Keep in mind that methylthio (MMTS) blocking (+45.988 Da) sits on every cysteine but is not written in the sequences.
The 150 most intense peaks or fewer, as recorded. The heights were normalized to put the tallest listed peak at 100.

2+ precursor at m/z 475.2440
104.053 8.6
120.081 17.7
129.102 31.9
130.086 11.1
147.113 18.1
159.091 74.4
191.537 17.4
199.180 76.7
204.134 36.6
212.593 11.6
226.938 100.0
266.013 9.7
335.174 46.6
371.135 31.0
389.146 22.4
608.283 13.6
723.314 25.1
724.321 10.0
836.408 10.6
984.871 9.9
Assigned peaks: y1 147.113 | y2 204.134 | y3 335.174 | y5 608.283 | y6 723.314 | y1-H2O 129.102 | y1-NH3 130.086 | a2 199.180 | int DSW-H2O 371.135 | int DSW 389.146 | imm. M 104.053 | imm. W 159.091 | y6 13C 724.321
Leading candidate: LIDSWMGK (99%)
Modifications: none
Error: -0.5 ppm
Matched intensity: 70%
Bonds covered: 5 of 7
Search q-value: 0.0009
Protein match: ATP-dependent DNA helicase Q1 (RECQL, P46063)
Taxon: Homo sapiens

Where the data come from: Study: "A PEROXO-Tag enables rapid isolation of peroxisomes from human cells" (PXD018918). Sample source (organism): Homo sapiens. Sample conditions: strain: HEK293T; material: whole-cell lysate; extract: none (whole-cell digest); pool: Control-PEROXO and HA-PEROXO cells combined, high pH fractionated. Digested with trypsin. The data come from Q Exactive HF-X.